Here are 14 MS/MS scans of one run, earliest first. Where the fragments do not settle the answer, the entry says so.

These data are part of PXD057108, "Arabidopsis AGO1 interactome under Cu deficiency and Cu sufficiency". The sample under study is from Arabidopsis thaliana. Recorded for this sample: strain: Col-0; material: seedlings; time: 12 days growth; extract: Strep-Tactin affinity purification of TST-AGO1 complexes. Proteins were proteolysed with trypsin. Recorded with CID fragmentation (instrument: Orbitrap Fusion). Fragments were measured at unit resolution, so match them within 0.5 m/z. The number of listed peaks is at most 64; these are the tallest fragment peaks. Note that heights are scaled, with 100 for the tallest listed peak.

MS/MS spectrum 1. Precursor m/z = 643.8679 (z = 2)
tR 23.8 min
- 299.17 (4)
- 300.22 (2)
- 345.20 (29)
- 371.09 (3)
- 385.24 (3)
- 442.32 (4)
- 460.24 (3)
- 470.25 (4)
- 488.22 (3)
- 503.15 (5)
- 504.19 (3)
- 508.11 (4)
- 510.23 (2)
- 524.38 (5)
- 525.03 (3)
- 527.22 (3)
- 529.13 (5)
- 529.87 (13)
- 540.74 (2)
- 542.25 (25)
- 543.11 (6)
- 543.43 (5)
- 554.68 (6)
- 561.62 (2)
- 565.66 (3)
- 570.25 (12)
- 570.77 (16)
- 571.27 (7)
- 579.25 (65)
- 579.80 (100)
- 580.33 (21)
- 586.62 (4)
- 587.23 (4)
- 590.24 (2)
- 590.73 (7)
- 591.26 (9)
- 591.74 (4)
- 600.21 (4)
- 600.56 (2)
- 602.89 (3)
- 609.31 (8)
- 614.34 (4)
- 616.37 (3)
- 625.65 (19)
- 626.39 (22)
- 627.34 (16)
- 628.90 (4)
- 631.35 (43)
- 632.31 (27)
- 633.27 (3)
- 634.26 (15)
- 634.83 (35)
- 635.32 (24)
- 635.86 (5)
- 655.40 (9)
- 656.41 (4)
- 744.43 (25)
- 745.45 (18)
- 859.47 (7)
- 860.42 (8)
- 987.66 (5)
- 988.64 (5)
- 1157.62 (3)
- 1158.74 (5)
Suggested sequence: KGIQDIPSGSRK at M+1 99%
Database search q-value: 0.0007 | Neutral mass: 1285.721 Da (M+1 peak)
Annotation:
579.80	y11^2
631.35	y6
634.83	prec-18^2
744.43	y7
542.25	b5
635.32	prec-17^2
570.25	b11^2 or y11-18^2
655.40	b6
859.47	y8
543.11	b5 13C
524.38	b5-18
987.66	y9
656.41	b6 13C
299.17	b3
614.34	y6-17
1157.62	y11

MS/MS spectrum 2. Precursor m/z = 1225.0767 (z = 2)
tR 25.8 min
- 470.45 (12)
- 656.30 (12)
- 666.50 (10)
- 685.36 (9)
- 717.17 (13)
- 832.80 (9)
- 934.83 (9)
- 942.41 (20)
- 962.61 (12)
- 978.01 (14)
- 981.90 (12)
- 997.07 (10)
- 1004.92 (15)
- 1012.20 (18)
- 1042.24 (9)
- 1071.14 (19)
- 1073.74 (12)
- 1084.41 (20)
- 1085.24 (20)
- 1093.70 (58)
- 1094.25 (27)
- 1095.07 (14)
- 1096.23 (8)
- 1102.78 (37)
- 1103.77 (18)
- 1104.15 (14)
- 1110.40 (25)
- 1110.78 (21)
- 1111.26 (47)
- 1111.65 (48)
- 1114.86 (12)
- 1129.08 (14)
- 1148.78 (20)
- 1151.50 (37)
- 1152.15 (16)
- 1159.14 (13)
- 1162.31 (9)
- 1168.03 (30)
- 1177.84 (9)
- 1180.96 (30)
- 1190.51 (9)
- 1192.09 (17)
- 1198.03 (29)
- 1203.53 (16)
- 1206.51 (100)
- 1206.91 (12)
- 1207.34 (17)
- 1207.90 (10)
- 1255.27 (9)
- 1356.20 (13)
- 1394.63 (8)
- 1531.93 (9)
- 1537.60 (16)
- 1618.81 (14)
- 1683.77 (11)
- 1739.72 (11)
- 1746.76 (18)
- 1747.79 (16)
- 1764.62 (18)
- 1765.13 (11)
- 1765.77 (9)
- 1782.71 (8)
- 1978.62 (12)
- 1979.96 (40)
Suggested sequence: ESSSSSHSQHGEDRVATPVPEPK at M+1 90%
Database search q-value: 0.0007 | Neutral mass: 2448.139 Da (M+1 peak)
Annotation:
1093.70	y10
1111.65	b11
1102.78	b21^2
1151.50	b22^2
942.41	y17^2
1746.76	y16
1764.62	b17-18
1747.79	y16 13C
470.45	y4
666.50	y6
1531.93	y14
1782.71	b17
1394.63	y13

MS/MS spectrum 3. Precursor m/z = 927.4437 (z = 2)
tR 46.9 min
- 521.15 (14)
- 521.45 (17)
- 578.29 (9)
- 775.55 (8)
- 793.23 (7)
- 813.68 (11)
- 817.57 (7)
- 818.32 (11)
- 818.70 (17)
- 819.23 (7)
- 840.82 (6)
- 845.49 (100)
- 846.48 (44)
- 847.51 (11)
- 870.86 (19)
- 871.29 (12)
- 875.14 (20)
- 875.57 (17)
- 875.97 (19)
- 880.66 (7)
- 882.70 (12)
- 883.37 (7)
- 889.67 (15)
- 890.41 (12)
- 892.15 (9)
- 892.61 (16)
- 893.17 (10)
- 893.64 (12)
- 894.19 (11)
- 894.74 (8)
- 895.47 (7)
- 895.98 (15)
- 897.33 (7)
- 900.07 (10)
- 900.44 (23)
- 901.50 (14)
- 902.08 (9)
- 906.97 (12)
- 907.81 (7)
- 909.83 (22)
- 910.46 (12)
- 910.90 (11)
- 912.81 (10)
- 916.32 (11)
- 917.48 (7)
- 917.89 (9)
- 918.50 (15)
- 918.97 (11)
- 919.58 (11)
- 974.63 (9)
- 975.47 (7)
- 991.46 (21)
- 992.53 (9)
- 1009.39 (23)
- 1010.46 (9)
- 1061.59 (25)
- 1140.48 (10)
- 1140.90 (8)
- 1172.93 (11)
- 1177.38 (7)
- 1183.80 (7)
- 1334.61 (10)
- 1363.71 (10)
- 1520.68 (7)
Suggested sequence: AFSGQSSQSEPNLGFAAR 90%
Precursor mass error: +1.3 ppm | Neutral mass: 1852.873 Da
Annotation:
845.49	y8
846.48	y8 13C
1061.59	y10
1009.39	b10
991.46	b10-18
818.70	y16^2
521.45	y5
918.50	prec-18^2
1363.71	y13
1010.46	b10 13C
974.63	y9
578.29	b6
992.53	b10-18 13C
892.15	y17^2
793.23	b8
975.47	y9 13C
1520.68	b15-17

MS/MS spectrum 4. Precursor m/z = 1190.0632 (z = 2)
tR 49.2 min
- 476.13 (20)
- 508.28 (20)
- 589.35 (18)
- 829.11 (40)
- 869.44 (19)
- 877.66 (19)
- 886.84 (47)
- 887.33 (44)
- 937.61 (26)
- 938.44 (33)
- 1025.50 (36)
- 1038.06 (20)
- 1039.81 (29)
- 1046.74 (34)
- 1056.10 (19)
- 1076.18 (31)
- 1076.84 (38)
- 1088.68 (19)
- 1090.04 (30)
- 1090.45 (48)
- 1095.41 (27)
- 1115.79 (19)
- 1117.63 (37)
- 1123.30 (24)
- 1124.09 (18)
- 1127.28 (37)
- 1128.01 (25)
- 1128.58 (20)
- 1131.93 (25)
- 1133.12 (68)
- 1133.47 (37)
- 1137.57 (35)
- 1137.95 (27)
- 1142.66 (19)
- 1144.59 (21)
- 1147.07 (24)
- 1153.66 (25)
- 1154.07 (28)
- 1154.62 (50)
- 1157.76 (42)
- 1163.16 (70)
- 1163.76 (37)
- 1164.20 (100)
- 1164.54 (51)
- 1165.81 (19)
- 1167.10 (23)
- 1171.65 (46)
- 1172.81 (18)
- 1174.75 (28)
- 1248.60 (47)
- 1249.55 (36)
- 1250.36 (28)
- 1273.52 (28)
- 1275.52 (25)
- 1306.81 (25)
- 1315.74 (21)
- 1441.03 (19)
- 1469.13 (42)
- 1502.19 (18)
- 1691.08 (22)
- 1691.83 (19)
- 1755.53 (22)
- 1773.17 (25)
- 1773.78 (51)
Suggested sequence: LSSYGVPN[Deamidated]GPSAPVDYSPYDHR 50% / LSSYGVPNGPSAPVDYSPYDHR at M+1 10% / other 40%
Deamidation and a 13C precursor both add about 1 Da.
Neutral mass: 2378.112 Da
Annotation, taking the likeliest candidate:
1090.45	y20^2
886.84	y16^2
1248.60	y10
1249.55	y10 13C
1046.74	y19^2
937.61	y7
508.28	b5
589.35	b6-18

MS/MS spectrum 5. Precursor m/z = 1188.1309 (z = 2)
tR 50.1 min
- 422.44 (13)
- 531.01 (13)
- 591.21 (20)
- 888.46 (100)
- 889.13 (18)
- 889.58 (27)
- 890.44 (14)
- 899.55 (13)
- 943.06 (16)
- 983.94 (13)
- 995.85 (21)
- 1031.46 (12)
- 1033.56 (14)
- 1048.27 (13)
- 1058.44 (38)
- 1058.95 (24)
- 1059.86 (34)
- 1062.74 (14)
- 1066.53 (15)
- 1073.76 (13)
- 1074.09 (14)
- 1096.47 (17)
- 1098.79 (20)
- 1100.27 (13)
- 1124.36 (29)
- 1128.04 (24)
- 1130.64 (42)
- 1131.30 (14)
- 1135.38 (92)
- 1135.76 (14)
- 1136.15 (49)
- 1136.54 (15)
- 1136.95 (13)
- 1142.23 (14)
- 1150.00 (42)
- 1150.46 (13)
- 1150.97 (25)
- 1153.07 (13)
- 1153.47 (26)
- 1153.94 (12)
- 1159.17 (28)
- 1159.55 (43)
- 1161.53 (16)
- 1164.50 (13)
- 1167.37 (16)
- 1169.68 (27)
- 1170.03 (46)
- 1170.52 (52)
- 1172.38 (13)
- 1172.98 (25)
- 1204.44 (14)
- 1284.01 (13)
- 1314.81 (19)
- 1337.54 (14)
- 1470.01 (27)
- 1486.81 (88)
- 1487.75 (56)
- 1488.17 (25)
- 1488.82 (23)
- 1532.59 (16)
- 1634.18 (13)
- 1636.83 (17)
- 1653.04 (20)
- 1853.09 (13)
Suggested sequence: none found
Neutral mass: 2374.247 Da

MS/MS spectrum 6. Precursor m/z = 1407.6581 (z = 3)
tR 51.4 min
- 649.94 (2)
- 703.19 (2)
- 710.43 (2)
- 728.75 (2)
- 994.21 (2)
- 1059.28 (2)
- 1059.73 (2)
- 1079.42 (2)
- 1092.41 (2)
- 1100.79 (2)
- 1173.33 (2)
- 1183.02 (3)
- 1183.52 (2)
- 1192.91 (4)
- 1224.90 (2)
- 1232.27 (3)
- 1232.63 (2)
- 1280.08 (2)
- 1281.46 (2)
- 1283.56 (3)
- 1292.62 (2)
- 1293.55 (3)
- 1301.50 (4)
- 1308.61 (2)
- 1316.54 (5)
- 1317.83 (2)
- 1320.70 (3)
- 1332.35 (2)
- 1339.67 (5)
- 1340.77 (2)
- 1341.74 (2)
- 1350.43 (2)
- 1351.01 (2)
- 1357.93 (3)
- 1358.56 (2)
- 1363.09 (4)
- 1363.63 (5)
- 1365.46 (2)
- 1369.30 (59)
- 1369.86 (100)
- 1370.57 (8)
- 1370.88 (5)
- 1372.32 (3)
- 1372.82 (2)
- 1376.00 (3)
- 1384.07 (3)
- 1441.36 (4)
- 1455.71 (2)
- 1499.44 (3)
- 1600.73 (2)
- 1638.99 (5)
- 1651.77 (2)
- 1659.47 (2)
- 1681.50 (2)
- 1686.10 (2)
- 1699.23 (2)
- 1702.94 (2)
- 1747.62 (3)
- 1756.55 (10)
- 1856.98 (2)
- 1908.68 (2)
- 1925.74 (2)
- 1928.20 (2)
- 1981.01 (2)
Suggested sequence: KLENLESEILEQQHAGSIDNDVSVDDDKNASDYC[Carbamidomethyl]QLK at M+1 20% / KLEN[Deamidated]LESEILEQQHAGSIDNDVSVDDDKNASDYC[Carbamidomethyl]QLK 20% / KLENLESEILEQQ[Deamidated]HAGSIDNDVSVDDDKNASDYC[Carbamidomethyl]QLK 10% / KLENLESEILEQ[Deamidated]QHAGSIDNDVSVDDDKNASDYC[Carbamidomethyl]QLK 10% / other 40%
Neutral mass: 4219.952 Da (M+1 peak)
Annotation, taking the likeliest candidate:
1232.27	b22^2
1747.62	y31^2
1341.74	y11

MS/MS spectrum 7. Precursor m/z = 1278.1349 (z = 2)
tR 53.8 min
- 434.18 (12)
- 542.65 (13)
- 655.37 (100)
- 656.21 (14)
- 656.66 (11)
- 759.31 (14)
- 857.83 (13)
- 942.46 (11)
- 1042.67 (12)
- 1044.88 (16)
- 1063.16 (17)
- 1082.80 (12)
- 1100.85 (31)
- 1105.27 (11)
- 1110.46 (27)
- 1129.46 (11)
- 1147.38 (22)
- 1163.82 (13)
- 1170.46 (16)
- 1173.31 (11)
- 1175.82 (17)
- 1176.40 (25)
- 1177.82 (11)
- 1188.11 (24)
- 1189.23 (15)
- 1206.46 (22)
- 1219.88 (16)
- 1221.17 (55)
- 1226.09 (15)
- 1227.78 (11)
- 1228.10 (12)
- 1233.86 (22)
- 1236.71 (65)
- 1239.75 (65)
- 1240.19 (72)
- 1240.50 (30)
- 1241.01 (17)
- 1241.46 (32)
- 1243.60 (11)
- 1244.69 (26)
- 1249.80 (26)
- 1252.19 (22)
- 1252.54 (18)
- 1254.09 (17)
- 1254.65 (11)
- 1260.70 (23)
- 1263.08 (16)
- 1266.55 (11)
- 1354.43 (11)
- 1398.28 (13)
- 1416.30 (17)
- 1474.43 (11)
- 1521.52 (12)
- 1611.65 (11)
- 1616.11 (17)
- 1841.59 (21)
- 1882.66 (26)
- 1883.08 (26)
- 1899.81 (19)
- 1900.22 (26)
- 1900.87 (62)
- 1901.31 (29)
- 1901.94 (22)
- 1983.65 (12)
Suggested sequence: NVIIANSEGIQEADRSSDGFYIR at M+1 60% / other 40%
Neutral mass: 2554.255 Da (M+1 peak)
Annotation:
655.37	y5
1100.85	y9
1900.22	b18
1883.08	b18-17
656.21	y5 13C
857.83	y7 or y15^2
1082.80	y9-18

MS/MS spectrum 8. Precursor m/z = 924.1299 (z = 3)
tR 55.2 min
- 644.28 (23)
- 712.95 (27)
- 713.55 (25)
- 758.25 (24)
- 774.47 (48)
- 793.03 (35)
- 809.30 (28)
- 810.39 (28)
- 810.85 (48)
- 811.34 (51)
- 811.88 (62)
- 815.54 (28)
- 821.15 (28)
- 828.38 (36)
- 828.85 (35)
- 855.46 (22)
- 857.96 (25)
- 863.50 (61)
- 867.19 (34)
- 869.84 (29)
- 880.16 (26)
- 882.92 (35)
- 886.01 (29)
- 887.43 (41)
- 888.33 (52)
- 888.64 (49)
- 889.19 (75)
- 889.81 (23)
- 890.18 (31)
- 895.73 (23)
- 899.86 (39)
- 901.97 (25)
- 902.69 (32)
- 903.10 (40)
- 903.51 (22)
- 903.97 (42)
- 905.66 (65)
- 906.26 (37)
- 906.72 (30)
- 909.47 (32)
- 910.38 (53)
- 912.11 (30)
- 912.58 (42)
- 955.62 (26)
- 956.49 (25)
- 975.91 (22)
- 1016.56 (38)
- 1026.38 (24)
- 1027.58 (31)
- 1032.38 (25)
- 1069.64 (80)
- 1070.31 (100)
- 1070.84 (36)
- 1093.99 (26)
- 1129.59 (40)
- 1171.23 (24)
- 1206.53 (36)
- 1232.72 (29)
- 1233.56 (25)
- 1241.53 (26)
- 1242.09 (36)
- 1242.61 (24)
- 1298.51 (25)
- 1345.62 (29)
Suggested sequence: STVAASTRYPFKDSEIENELNELR at M+1 85% / other 15%
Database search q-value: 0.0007 | Neutral mass: 2769.368 Da (M+1 peak)
Annotation:
774.47	b8
887.43	y7
1129.59	y9
1016.56	y8
1206.53	y20^2
1242.09	y21^2 or b22^2
828.38	y21^3 or b22^3
1232.72	b22-18^2 or y21-18^2
1345.62	y11
821.15	b15^2
712.95	b13^2
1298.51	b23^2
644.28	y5

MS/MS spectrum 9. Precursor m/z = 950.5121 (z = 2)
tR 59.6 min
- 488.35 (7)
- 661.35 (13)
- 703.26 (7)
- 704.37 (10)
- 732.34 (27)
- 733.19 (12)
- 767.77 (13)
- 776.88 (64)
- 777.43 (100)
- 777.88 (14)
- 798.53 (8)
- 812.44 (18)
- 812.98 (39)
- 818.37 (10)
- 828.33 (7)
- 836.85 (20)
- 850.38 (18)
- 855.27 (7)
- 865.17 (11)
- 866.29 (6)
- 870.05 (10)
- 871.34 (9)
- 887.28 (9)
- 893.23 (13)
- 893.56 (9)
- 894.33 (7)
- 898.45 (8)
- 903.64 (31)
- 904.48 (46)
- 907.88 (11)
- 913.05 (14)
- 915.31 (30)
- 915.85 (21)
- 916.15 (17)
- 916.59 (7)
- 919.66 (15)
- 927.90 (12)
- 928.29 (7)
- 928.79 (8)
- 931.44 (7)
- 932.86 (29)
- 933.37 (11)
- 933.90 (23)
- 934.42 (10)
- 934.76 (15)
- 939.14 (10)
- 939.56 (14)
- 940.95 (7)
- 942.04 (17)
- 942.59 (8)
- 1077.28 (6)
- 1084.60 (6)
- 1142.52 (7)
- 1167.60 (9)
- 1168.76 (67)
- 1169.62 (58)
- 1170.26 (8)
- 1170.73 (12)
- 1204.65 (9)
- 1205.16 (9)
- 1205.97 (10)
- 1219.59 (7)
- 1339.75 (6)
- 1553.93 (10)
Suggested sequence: LYAPESAPALALN[Deamidated]AQIEK 35% / LYAPESAPALALNAQ[Deamidated]IEK 15% / other 50%
The site of the modification is ambiguous.
Neutral mass: 1899.010 Da
Annotation, taking the likeliest candidate:
1168.76	y11
776.88	y15^2
1169.62	y11 13C
732.34	b7
812.44	y16^2 or b8-17
661.35	b6
733.19	b7 13C
704.37	a7
887.28	y8
798.53	y7-18
703.26	y6
1084.60	b11

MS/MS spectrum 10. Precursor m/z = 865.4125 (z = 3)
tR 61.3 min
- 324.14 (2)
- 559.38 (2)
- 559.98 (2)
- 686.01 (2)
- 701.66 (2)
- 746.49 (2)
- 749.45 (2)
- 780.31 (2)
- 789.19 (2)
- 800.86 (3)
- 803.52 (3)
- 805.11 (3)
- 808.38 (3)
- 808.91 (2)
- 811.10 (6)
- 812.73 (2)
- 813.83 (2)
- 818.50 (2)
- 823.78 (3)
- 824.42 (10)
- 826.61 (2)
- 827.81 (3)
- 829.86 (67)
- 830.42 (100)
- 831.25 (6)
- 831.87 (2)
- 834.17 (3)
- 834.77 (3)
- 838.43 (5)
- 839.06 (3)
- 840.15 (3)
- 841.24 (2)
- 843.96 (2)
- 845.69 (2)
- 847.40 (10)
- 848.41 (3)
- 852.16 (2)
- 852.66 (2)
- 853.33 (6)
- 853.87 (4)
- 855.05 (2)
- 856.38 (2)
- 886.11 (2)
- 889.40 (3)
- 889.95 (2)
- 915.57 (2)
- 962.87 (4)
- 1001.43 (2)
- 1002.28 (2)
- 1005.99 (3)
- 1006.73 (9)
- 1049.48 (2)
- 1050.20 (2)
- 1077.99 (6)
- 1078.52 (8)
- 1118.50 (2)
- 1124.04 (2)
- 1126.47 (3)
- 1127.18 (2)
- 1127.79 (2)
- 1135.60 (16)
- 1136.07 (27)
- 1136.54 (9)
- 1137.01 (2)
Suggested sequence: YC[Carbamidomethyl]DGSSFTGNVEAVNPANKLFFR at M+1 90%
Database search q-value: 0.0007 | Neutral mass: 2593.216 Da (M+1 peak)
Annotation:
829.86	y15-18^2 or y15-17^2
1135.60	y21^2
824.42	y6
1006.73	b19^2
1078.52	y20^2
838.43	y15^2
1005.99	y18^2
324.14	b2

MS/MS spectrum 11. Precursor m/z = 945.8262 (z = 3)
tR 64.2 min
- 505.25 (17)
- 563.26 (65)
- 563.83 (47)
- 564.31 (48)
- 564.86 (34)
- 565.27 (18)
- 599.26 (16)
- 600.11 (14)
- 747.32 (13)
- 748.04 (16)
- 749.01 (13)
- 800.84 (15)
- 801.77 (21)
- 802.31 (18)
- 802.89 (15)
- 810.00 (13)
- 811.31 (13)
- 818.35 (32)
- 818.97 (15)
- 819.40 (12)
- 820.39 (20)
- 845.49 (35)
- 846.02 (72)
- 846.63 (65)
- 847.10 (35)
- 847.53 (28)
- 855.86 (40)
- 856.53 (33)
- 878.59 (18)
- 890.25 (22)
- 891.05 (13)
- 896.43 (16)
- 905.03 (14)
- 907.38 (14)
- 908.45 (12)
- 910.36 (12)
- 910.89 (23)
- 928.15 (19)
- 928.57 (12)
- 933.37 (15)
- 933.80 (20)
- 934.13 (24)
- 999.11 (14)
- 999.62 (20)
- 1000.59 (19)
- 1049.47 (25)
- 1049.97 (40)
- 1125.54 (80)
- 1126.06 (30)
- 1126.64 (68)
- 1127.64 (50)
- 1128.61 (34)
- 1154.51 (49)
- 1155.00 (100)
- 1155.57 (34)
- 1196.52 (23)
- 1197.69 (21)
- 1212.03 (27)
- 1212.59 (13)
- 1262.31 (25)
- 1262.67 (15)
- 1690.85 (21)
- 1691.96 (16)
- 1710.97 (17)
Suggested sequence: IGAATNPIPVADISPTVAPPIPSEPM[Oxidation]NK with a sodium ion in place of a proton (+21.982 Da) (unlocalised) 40% / other 60%
Neutral mass: 2834.457 Da
Annotation:
1155.00	y22^2
1125.54	y10
563.26	y10^2
855.86	b18^2
1049.97	y20^2
818.35	y7
1212.03	y23^2
1262.31	y24^2
1196.52	y11
1197.69	y11 13C
820.39	b17^2
505.25	y4
1710.97	b18
747.32	y14^2

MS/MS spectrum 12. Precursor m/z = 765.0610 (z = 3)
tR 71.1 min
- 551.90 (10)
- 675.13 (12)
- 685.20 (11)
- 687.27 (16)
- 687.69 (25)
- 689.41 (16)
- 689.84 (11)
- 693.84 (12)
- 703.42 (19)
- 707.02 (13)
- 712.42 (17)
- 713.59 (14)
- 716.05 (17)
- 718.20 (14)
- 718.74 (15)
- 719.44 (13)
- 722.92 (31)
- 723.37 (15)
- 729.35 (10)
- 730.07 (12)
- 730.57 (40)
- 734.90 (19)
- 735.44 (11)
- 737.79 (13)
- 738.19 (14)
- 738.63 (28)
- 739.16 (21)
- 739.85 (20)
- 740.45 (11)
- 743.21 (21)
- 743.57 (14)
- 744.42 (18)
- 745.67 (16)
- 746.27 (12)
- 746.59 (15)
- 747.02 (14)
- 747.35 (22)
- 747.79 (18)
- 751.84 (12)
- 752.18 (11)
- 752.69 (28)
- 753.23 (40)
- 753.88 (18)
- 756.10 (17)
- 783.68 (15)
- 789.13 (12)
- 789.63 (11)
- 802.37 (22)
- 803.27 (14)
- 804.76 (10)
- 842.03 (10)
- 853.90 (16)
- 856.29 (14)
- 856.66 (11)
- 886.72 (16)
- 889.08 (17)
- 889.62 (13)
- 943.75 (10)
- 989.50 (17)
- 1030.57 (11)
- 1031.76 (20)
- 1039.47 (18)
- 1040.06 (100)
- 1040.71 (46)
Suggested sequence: TLTAEAESFLKEGIQEQ[Deamidated]LER 70% / TLTAEAESFLKEGIQ[Deamidated]EQLER 10% / other 20%
The site of the modification is ambiguous.
Neutral mass: 2292.161 Da
Annotation, taking the likeliest candidate:
1040.06	y18^2
989.50	y17^2
853.90	y14^2
689.41	b13^2
889.62	y15^2
789.63	y13^2

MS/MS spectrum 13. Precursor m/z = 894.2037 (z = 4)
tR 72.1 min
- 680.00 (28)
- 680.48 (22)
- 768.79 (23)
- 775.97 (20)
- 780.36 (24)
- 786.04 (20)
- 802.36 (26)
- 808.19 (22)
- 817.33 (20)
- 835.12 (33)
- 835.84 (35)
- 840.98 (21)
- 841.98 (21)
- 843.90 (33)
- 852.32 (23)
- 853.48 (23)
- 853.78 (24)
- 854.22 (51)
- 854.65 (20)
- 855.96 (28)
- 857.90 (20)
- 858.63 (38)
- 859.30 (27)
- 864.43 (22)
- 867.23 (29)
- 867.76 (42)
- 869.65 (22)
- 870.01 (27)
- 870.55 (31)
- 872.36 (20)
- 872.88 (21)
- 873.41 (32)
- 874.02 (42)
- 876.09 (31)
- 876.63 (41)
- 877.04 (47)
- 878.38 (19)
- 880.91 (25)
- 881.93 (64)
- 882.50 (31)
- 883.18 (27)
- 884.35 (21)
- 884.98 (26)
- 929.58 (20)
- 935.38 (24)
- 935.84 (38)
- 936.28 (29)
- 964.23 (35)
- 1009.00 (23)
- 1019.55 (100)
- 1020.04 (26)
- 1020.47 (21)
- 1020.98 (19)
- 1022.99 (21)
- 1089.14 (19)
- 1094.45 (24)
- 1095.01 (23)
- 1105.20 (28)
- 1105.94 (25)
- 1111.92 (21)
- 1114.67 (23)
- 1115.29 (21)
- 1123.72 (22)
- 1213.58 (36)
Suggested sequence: QYFLGLEKGLAGSGNPAYPGGPFFNPLGFGKDEK at M+1 40% / other 60%
Neutral mass: 3572.786 Da (M+1 peak)
Annotation:
1019.55	y19^2
935.84	y17^2
1105.20	y21^2
780.36	y7

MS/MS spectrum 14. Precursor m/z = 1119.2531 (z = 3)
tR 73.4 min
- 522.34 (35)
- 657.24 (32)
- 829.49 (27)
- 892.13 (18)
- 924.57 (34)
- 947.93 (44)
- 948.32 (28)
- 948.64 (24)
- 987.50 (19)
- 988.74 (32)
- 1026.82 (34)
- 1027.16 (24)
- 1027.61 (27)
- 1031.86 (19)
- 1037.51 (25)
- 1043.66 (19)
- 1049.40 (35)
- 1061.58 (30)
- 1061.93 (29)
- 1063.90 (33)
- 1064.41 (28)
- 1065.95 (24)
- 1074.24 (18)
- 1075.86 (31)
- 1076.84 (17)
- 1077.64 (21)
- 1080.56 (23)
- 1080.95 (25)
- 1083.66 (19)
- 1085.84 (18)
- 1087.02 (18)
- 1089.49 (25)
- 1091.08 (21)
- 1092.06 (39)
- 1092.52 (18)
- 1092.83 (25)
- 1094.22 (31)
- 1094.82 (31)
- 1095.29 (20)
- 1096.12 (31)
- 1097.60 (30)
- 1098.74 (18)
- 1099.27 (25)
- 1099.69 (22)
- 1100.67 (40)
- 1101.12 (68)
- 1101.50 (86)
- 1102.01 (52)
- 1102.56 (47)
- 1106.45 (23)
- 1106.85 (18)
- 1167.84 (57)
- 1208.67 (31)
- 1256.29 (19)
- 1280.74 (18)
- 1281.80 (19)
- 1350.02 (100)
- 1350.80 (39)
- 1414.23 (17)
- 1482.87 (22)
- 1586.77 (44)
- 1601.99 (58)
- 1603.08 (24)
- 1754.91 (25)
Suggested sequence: YIDHGAPADQLAEAGLMPSHIAATALNLIGAPR at M+1 45% / YIDHGAPADQ[Deamidated]LAEAGLMPSHIAATALNLIGAPR 15% / other 40%
Deamidation and a 13C precursor both add about 1 Da.
Neutral mass: 3354.737 Da (M+1 peak)
Annotation, taking the likeliest candidate:
1350.02	y27^2
1601.99	y16
1167.84	y12
924.57	y9
988.74	y30^3
657.24	b6
1094.82	b21^2
948.32	b28^3
1027.16	y31^3
1603.08	y16 13C
987.50	y20^2
1085.84	b21-18^2
1280.74	y13
1414.23	y29^2